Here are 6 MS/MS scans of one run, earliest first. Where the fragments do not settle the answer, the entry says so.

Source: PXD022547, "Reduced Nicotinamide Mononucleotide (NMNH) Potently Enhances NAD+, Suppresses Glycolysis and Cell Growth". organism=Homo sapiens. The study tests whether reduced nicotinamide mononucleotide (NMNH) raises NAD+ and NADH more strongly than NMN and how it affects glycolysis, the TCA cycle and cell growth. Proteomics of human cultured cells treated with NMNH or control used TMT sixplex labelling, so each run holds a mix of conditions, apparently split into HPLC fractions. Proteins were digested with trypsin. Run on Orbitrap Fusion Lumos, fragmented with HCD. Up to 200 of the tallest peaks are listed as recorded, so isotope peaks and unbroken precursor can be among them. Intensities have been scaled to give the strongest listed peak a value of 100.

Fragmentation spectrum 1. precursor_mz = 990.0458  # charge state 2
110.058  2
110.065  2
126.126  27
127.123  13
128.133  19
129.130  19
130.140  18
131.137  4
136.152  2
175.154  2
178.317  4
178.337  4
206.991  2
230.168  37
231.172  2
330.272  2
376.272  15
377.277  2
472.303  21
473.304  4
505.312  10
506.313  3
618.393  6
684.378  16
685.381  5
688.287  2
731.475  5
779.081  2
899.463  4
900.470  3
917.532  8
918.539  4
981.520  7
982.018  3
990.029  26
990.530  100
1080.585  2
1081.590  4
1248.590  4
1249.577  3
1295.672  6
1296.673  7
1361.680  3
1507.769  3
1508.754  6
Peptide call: K[+229.1629]NPDSQYGELIEK[+229.1629]
Est. probability: 0.80
Alternative assignments: [+229.1629]-KNPDSQYGELIEK[+229.1629] 0.15
The peaks do not settle the modification site.
Protein match: UMP-CMP kinase (CMPK1, P30085)
Fragment ions under the best match: 230.168 tag ion, 126.126 reporter ion, 990.029 prec++, 472.303 b2, 128.133 reporter ion, 129.130 reporter ion, 130.140 reporter ion, 684.378 b4, 376.272 y1, 127.123 reporter ion, 505.312 y2, 917.532 y6, 1296.673 y9 13C, 981.520 prec-NH3++, 1295.672 y9, 618.393 y3, 731.475 y4, 685.381 b4 13C, 131.137 reporter ion, 918.539 y6 13C, 1248.590 b9, 899.463 b6, 473.304 b2 13C, 900.470 b6 13C, 1361.680 b10, 982.018 prec-NH3++ 13C, 1507.769 y11, 506.313 y2 13C, 231.172 tag ion 13C, 330.272 a1, 377.277 y1 13C

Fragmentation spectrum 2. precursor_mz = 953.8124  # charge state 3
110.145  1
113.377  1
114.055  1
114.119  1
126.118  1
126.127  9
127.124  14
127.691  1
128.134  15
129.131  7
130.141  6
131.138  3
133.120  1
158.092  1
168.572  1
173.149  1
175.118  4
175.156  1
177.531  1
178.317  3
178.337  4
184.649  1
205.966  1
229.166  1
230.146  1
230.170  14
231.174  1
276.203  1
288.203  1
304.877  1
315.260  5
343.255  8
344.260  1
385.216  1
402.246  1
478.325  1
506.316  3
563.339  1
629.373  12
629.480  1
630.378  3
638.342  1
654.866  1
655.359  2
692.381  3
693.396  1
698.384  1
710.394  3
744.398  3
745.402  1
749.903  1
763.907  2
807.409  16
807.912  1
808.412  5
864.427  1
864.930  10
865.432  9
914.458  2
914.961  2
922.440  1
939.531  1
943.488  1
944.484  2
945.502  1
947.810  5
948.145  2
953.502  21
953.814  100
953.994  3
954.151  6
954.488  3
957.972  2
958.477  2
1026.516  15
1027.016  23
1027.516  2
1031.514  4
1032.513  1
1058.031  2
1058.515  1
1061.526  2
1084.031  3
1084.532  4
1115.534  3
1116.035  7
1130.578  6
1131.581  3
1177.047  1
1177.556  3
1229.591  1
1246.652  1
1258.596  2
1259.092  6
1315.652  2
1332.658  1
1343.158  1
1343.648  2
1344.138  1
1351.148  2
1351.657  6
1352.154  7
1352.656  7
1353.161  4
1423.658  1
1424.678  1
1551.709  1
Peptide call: [+229.1629]-IYGEN[+0.9840]GSK[+229.1629]SMSDVSAEDVQNLR picked at isotope +1
Est. probability: 0.90
Theoretical neutral mass: 2857.4169 Da | Protein match: LIM domain only protein 7 (LMO7, Q8WWI1) | Stretches of unproven order: S7-K8, S11-D12, A15-E16, V18-Q19
Fragment ions: 1027.016 y17++ 13C, 807.409 b5, 128.134 reporter ion, 1026.516 y17++, 127.124 reporter ion, 230.170 tag ion, 629.373 y5, 864.930 b12++, 865.432 b12++ 13C, 126.127 reporter ion, 343.255 b1, 1116.035 b17++ 13C, 129.131 reporter ion, 1130.578 y10, 130.141 reporter ion, 1259.092 y21++ 13C, 808.412 b5 13C, 947.810 prec-NH3+++, 315.260 a1, 175.118 y1, 1031.514 y9, 1084.532 y18++ 13C, 630.378 y5 13C, 1131.581 y10 13C, 744.398 y6, 1115.534 b17++, 692.381 b4, 506.316 b2, 1084.031 y18++, 131.138 reporter ion, 1177.556 y20++ 13C, 957.972 b14++, 763.907 b10++, 914.961 b13++ 13C, 1027.516 y17++ 13C2, 914.458 b13++, 958.477 b14++ 13C, 944.484 y8, 1258.596 y21++, 948.145 prec-NH3+++ 13C, 1058.031 b16++, 698.384 b9++, 1177.047 y20++, 1032.513 y9 13C, 385.216 y3-NH3, 745.402 y6 13C, 563.339 b3, 288.203 y2, 402.246 y3, 864.427 b6, 1332.658 y12, 654.866 b8++, 478.325 a2, 158.092 y1-NH3, 231.174 tag ion 13C, 344.260 b1 13C, 126.118 reporter ion

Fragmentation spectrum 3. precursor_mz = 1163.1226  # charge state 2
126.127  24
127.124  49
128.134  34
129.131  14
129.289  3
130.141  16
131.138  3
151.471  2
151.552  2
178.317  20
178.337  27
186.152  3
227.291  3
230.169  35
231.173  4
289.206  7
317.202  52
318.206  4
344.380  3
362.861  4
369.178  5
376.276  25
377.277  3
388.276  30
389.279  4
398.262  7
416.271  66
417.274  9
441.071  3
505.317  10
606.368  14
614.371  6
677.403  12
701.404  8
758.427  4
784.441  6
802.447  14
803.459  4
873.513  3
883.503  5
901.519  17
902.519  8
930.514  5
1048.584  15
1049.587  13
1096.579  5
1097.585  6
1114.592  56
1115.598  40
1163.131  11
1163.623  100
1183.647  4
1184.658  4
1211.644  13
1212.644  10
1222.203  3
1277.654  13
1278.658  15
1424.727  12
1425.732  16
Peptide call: [+229.1629]-SVPTSTVFYPSD[-18.0106]GVATEK[+229.1629]
Est. probability: 0.80
Alternative assignments: [+229.1629]-SVPTSTVFYPS[-18.0106]DGVATEK[+229.1629] 0.05; something unlisted 0.15
The peaks do not settle the modification site.
Protein match: Transketolase (TKT, P29401)
Fragment ions under the best match: 416.271 b2, 1114.592 y9, 317.202 b1, 127.124 reporter ion, 1115.598 y9 13C, 230.169 tag ion, 128.134 reporter ion, 388.276 a2, 376.276 y1, 126.127 reporter ion, 901.519 b7, 1425.732 y11 13C, 130.141 reporter ion, 1278.658 y10 13C, 1048.584 b8, 129.131 reporter ion, 606.368 y3, 802.447 b6, 1049.587 b8 13C, 1211.644 b9, 1277.654 y10, 677.403 y4, 1424.727 y11, 1212.644 b9 13C, 505.317 y2, 417.274 b2 13C, 701.404 b5, 902.519 b7 13C, 289.206 a1, 398.262 b2-H2O, 784.441 b6-H2O, 614.371 b4, 1097.585 y9-H2O 13C, 883.503 b7-H2O, 1096.579 y9-H2O, 930.514 y7, 318.206 b1 13C, 389.279 a2 13C, 231.173 tag ion 13C, 131.138 reporter ion, 377.277 y1 13C

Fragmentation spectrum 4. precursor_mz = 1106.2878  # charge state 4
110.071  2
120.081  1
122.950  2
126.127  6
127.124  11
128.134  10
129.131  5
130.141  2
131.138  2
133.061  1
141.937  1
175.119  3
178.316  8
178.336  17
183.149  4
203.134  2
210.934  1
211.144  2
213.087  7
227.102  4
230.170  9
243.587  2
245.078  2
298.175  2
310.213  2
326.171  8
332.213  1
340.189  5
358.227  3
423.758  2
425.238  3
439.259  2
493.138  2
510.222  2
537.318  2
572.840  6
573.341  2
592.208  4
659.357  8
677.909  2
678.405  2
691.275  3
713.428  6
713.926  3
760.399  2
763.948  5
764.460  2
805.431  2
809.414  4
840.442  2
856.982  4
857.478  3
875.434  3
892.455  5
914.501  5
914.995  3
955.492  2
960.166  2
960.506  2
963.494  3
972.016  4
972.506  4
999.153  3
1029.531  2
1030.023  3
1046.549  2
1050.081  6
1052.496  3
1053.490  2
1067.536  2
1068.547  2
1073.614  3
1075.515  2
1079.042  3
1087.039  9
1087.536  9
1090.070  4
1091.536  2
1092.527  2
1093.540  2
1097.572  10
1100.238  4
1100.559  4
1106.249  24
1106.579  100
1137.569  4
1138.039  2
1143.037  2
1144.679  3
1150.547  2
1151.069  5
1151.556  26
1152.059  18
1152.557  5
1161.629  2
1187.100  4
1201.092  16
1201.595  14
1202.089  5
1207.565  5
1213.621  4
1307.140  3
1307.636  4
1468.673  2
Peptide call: [+229.1629]-QSVDGK[+229.1629]APLATGEDDDDEVPDLVENFDEASK[+229.1629]N[+0.9840]EAN
Est. probability: 0.85
Alternative assignments: [+229.1629]-QSVDGK[+229.1629]APLATGEDDDDEVPDLVENFDEASK[+229.1629]NEAN[+0.9840] 0.05
The peaks do not settle the modification site.
Theoretical neutral mass: 4421.1127 Da | Protein match: Transcription factor BTF3 (BTF3, P20290) | Stretches of unproven order: S2-D4, G5-K6, P8-L9, G12-E13, P20-D21, L22-E24, N25-F26, D27-E28, K31-A34
Fragment ions under the best match: 1151.556 b18++, 1152.059 b18++ 13C, 1201.092 b19++, 1201.595 b19++ 13C, 127.124 reporter ion, 128.134 reporter ion, 1087.536 b17++ 13C, 1087.039 b17++, 230.170 tag ion, 326.171 int. EVP, 659.357 b4, 213.087 int. PD, 572.840 b7++, 126.127 reporter ion, 713.428 b10++, 1202.089 b19++ 13C2, 892.455 y6, 1152.557 b18++ 13C2, 129.131 reporter ion, 914.501 b14++, 1207.565 y9, 763.948 b11++, 183.149 int. PL-CO, 856.982 b13++, 1307.636 b21++ 13C, 972.016 b15++, 963.494 y7, 1052.496 y17-NH3++, 1307.140 b21++, 914.995 b14++ 13C, 1144.679 b7, 425.238 int. VPDL, 358.227 b1, 713.926 b10++ 13C, 875.434 y6-NH3, 857.478 b13++ 13C, 537.318 b6++, 678.405 b9++ 13C, 805.431 y5, 1468.673 y11, 677.909 b9++, 1029.531 b16++, 573.341 b7++ 13C, 211.144 int. PL, 1143.037 b18-NH3++, 1075.515 y8-NH3, 130.141 reporter ion, 131.138 reporter ion, 245.078 int. ED, 120.081 immonium F, 133.061 y1

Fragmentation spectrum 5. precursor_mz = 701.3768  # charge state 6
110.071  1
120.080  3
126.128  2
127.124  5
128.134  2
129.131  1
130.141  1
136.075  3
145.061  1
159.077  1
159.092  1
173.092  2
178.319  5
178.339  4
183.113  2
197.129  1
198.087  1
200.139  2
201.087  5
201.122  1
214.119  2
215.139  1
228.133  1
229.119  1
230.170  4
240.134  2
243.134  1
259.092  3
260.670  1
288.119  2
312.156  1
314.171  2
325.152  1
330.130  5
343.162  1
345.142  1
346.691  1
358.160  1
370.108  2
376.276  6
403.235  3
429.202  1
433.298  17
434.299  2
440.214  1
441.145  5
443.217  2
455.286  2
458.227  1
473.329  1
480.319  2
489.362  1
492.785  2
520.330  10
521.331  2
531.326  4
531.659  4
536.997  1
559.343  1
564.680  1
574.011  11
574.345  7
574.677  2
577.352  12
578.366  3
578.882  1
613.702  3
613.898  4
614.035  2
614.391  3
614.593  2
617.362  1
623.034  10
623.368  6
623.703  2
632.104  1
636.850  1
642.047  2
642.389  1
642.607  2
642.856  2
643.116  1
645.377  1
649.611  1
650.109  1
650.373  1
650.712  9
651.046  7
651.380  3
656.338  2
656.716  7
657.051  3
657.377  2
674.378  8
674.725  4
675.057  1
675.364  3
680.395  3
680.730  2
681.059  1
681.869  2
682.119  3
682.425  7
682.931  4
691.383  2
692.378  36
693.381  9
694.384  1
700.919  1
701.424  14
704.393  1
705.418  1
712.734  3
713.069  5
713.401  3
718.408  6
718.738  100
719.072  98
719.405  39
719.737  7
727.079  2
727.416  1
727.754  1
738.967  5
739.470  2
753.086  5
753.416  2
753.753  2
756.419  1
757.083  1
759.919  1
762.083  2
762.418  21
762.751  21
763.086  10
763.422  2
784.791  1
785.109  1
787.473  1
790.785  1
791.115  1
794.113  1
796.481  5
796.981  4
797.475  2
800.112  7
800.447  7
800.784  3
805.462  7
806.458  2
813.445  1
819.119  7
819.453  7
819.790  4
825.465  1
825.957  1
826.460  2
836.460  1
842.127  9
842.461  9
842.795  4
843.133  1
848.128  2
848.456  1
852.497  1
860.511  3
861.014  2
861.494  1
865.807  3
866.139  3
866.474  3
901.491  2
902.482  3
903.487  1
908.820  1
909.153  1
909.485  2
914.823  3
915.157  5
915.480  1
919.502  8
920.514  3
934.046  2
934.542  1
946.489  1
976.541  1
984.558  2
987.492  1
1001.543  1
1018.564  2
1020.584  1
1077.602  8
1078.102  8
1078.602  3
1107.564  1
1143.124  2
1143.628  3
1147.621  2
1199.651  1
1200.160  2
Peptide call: [+229.1629]-TIGTK[+229.1629]PVAHIDQFTADMLGSAELAEEVNLN[+0.9840]GSGK[+229.1629] picked at isotope +1
Est. probability: 0.90
Theoretical neutral mass: 4201.2185 Da | Protein match: T-complex protein 1 subunit delta (CCT4, P50991) | Stretches of unproven order: T1-K5, P6-A8, A21-E22, L23-E25
Fragment ions: 718.738 b16+++, 719.072 b16+++ 13C, 719.405 b16+++ 13C2, 692.378 y5, 762.751 b17+++ 13C, 762.418 b17+++, 433.298 y2, 577.352 y4, 574.011 b12+++, 763.086 b17+++ 13C2, 520.330 y3, 623.034 b13+++, 693.381 y5 13C, 919.502 y7, 1078.102 b16++ 13C, 1077.602 b16++, 805.462 y6, 800.112 b18+++, 682.425 b9++, 656.716 b14+++, 819.453 b19+++ 13C, 574.345 b12+++ 13C, 819.119 b19+++, 800.447 b18+++ 13C, 719.737 b16+++ 13C3, 376.276 y1, 623.368 b13+++ 13C, 127.124 reporter ion, 796.481 b11++, 201.087 int. AE, 330.130 int. AEE, 915.157 b22+++ 13C, 738.967 b10++, 613.898 b8++, 531.326 b11+++, 531.659 b11+++ 13C, 230.170 tag ion, 819.790 b19+++ 13C2, 682.931 b9++ 13C, 796.981 b11++ 13C, 914.823 b22+++, 403.235 y6++, 657.051 b14+++ 13C, 902.482 y7-NH3, 860.511 b12++, 800.784 b18+++ 13C2, 120.080 immonium F, 680.395 b15+++, 259.092 int. EE, 1078.602 b16++ 13C2, 1143.628 b17++ 13C, 126.128 reporter ion, 1143.124 b17++, 623.703 b13+++ 13C2, 128.134 reporter ion, 934.046 b13++, 861.014 b12++ 13C, 806.458 y6 13C, 574.677 b12+++ 13C2, 739.470 b10++ 13C, 763.422 b17+++ 13C3, 214.119 int. VN, 434.299 y2 13C, 901.491 y7-H2O, 848.128 b20+++, 680.730 b15+++ 13C, 200.139 int. NL-CO, 1018.564 y8, 314.171 int. AEL, 288.119 int. TAD, 443.217 int. ELAE, 480.319 b5++, 521.331 y3 13C, 455.286 b9+++, 1147.621 y9, 797.475 b11++ 13C2, 173.092 int. TA, 903.487 y7-NH3 13C, 848.456 b20+++ 13C, 681.059 b15+++ 13C2, 934.542 b13++ 13C, 228.133 int. NL, 345.142 int. GSAE, 1001.543 y8-NH3, 215.139 int. EL-CO, 243.134 int. EL, 346.691 y5++, 145.061 int. GS, 358.160 int. EEV, 787.473 b11-H2O++, 260.670 y3++, 429.202 int. AEEV, 694.384 y5 13C2, 343.162 int. EVN, 229.119 int. ID, 201.122 int. ID-CO, 130.141 reporter ion, 559.343 y4-H2O, 197.129 int. PV, 110.071 immonium H, 473.329 a3, 129.131 reporter ion, 325.152 int. EVN-H2O, 159.077 int. GT

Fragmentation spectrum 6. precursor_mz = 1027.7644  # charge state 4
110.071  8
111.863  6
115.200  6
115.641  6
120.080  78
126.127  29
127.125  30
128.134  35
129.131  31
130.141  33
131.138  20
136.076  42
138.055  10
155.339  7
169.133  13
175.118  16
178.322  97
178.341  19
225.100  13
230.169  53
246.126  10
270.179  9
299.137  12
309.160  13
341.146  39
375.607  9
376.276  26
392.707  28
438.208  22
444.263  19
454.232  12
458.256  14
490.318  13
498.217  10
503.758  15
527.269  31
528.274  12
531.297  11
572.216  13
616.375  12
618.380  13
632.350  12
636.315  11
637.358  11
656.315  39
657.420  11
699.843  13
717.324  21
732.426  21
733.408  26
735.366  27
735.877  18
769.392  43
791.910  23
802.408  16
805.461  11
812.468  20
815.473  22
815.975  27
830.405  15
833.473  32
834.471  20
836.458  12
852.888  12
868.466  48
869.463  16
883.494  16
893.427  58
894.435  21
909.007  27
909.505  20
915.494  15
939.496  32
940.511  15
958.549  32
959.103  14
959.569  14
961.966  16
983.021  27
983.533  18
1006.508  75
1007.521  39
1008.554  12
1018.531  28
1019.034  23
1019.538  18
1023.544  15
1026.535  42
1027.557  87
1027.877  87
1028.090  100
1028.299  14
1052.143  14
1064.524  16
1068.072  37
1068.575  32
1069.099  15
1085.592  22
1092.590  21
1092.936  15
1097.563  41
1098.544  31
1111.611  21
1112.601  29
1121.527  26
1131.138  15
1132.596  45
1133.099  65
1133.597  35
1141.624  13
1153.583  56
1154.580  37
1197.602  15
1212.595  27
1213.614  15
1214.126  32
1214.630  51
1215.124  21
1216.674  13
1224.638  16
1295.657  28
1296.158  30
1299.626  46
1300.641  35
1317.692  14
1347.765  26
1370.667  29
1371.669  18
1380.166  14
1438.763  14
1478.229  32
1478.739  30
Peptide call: [+229.1629]-VDSTTC[+57.0215]LFPVEEK[+229.1629]AVEYYFASDASAVIEHTNR picked at isotope +1
Est. probability: 0.99
Theoretical neutral mass: 4106.0349 Da | Protein match: Glutamine--fructose-6-phosphate aminotransferase [isomerizing] 1 (GFPT1, Q06210) | Stretches of unproven order: V1-D2, T5-C6, P9-K13, A23-S24, H29-N31
Fragment ions: 120.080 immonium F, 1006.508 b7, 1133.099 b16++ 13C, 893.427 b6, 1153.583 b8, 230.169 tag ion, 1214.630 b17++ 13C, 868.466 y7, 1299.626 y12, 1132.596 b16++, 769.392 y6, 136.076 immonium Y, 1097.563 y10, 656.315 y5, 1068.072 b15++, 1154.580 b8 13C, 128.134 reporter ion, 1133.597 b16++ 13C2, 130.141 reporter ion, 1068.575 b15++ 13C, 1214.126 b17++, 939.496 y8, 129.131 reporter ion, 527.269 y4, 1296.158 b18++ 13C, 127.125 reporter ion, 1370.667 y13, 126.127 reporter ion, 1295.657 b18++, 1018.531 b14++, 983.021 b13++, 1212.595 y11, 1019.034 b14++ 13C, 894.435 b6 13C, 1215.124 b17++ 13C2, 131.138 reporter ion, 812.468 int. PVEEK[+229.1629], 444.263 b2, 1019.538 b14++ 13C2, 1371.669 y13 13C, 869.463 y7 13C, 175.118 y1, 528.274 y4 13C, 632.350 b4, 531.297 b3, 110.071 immonium H